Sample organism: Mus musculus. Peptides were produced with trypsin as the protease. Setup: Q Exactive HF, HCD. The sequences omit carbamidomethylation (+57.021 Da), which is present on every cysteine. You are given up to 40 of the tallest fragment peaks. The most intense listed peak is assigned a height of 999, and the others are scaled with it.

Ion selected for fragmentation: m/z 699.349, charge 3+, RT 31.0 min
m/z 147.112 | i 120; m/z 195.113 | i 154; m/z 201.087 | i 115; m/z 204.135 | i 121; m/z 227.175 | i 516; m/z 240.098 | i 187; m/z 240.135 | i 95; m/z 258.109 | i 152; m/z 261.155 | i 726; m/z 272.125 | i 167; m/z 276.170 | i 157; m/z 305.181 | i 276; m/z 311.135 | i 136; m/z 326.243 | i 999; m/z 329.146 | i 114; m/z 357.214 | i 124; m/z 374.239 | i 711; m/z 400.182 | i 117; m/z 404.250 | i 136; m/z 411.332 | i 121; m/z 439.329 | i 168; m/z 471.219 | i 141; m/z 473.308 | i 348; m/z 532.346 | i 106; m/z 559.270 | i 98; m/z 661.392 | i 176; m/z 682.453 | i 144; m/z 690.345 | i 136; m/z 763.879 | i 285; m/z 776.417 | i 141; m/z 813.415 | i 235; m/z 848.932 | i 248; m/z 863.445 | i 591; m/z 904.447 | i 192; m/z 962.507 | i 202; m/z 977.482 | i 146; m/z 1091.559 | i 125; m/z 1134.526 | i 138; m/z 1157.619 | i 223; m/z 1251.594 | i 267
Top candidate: AAEQAVFKCEVSDEKVTGK
P(correct): 99%
Not ruled out: none found
Modified residues: only the fixed ones | Theoretical neutral mass: 2095.0256 Da | Share of listed intensity explained: 54% | Cleavages seen: 17 of 18 | Protein's organism: Mus musculus | Order taken from the database: none
Annotated peaks:
147.11: y1
201.09: internal AE
204.14: y2
240.10: internal EQ-H2O
258.11: internal EQ
272.13: b3
276.17: internal FK
305.18: y3
311.14: internal AEQ-H2O
329.15: internal AEQ
357.21: internal EKV
400.18: b4
404.25: y4
471.22: b5
532.35: y5
661.39: y6
690.35: y12^2+
763.88: y13^2+
776.42: y7
813.42: y14^2+
848.93: y15^2+
863.45: y8
904.45: y16-NH3^2+
962.51: y9
977.48: y17^2+
1091.56: y10
1134.53: b10
1251.59: y11